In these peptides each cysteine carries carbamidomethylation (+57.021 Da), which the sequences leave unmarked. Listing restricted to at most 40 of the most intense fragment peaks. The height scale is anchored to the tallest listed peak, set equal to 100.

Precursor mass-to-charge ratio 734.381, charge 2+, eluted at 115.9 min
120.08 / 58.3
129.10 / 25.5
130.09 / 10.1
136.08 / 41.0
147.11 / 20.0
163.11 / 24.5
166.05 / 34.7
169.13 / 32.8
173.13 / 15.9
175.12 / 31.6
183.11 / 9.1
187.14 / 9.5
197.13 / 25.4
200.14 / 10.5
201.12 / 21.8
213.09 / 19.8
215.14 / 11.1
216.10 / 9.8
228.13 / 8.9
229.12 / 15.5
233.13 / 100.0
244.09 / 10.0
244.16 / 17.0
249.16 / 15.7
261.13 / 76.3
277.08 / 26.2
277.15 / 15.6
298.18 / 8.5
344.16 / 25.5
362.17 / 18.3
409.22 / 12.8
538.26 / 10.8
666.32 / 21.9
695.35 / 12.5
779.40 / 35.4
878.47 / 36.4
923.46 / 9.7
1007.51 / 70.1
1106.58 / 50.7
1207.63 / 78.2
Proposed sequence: M(+15.99)LTVEVLQEFSR
Posterior probability: 99%
Alternative assignments: n/a
PTMs: oxidation on M1
Chemical formula: C64H106N16O21S
Calculated mass: 1466.7439 Da
Share of listed intensity explained: 68%
Protein: Exportin-4 (XPO4, Q9C0E2)
Species: Homo sapiens
Order taken from the database: M1-L2, F10-S11
Ions assigned: 175.12 -> y1 +R, 409.22 -> y3 +FS, 538.26 -> y4 +E, 666.32 -> y5 +Q, 779.40 -> y6 +L, 878.47 -> y7 +V, 1007.51 -> y8 +E, 1106.58 -> y9 +V, 1207.63 -> y10 +T, 261.13 -> b2 +M(+15.99)L, 362.17 -> b3 +T, 197.13 -> b2-CH4SO, 298.18 -> b3-CH4SO, 344.16 -> b3-H2O, 233.13 -> a2, 173.13 -> internal-TV-CO, 183.11 -> internal-TV-H2O, 187.14 -> internal-LT-CO, 201.12 -> internal-TV, 215.14 -> internal-LT, 229.12 -> internal-VE, 120.08 -> Imm-F

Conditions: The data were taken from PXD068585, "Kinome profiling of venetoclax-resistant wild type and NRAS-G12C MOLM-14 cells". Species of origin: Homo sapiens. The study asks how acute myeloid leukemia cells become resistant to venetoclax and gilteritinib, with RAS pathway stimulation as the suspected cause. Kinome profiling by multiplexed kinase inhibitor bead enrichment compared MOLM-14 cells with wild type or G12C-mutant NRAS, either treatment-naive or venetoclax resistant. Sample details: strain: MOLM-14; material: cells; genotype: NRAS G12C; extract: multiplexed kinase inhibitor bead enrichment. Proteolytic enzyme: trypsin. Instrument = Q Exactive HF; fragmentation = HCD.